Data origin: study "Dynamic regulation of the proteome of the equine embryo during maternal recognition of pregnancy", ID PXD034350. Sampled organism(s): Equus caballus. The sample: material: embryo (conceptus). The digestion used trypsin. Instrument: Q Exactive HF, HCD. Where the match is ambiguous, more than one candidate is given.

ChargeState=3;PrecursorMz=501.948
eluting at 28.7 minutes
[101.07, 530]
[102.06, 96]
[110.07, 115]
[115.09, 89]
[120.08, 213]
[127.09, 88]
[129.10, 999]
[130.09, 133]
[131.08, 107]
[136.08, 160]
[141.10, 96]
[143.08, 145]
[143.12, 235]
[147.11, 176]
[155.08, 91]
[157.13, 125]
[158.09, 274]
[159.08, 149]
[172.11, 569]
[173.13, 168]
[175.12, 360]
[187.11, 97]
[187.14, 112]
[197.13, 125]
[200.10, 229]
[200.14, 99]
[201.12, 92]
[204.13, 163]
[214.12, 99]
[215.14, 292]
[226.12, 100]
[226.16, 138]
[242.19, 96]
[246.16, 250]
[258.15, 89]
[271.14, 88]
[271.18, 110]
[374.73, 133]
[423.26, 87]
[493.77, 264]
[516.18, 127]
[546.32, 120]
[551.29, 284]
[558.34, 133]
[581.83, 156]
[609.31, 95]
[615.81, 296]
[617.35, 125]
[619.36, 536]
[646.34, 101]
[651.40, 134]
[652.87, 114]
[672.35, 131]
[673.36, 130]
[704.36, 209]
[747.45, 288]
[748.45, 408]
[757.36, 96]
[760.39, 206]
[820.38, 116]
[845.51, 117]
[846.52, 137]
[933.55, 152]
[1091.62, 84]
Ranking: {"[Carbamidomethyl]-AAAAAGTSVKPIFSR": 0.65}
Observed mass: 1502.822 Da
Fragment annotation:
[101.07, 530] a1
[102.06, 96] ?
[110.07, 115] ?
[115.09, 89] ?
[120.08, 213] Imm-F
[127.09, 88] ?
[129.10, 999] ?
[130.09, 133] ?
[131.08, 107] ?
[136.08, 160] ?
[141.10, 96] ?
[143.08, 145] ?
[143.12, 235] ?
[147.11, 176] ?
[155.08, 91] ?
[157.13, 125] ?
[158.09, 274] y1-NH3
[159.08, 149] ?
[172.11, 569] a2
[173.13, 168] ?
[175.12, 360] y1
[187.11, 97] ?
[187.14, 112] ?
[197.13, 125] ?
[200.10, 229] b2
[200.14, 99] ?
[201.12, 92] ?
[204.13, 163] ?
[214.12, 99] internal AAA
[215.14, 292] ?
[226.12, 100] ?
[226.16, 138] ?
[242.19, 96] ?
[246.16, 250] ?
[258.15, 89] ?
[271.14, 88] b3
[271.18, 110] ?
[374.73, 133] ?
[423.26, 87] ?
[493.77, 264] ?
[516.18, 127] ?
[546.32, 120] y10++
[551.29, 284] ?
[558.34, 133] ?
[581.83, 156] y11++
[609.31, 95] ?
[615.81, 296] ?
[617.35, 125] y12++
[619.36, 536] y5
[646.34, 101] ?
[651.40, 134] ?
[652.87, 114] y13++
[672.35, 131] ?
[673.36, 130] ?
[704.36, 209] ?
[747.45, 288] y6
[748.45, 408] ?
[757.36, 96] ?
[760.39, 206] ?
[820.38, 116] ?
[845.51, 117] ?
[846.52, 137] y7
[933.55, 152] y8
[1091.62, 84] y10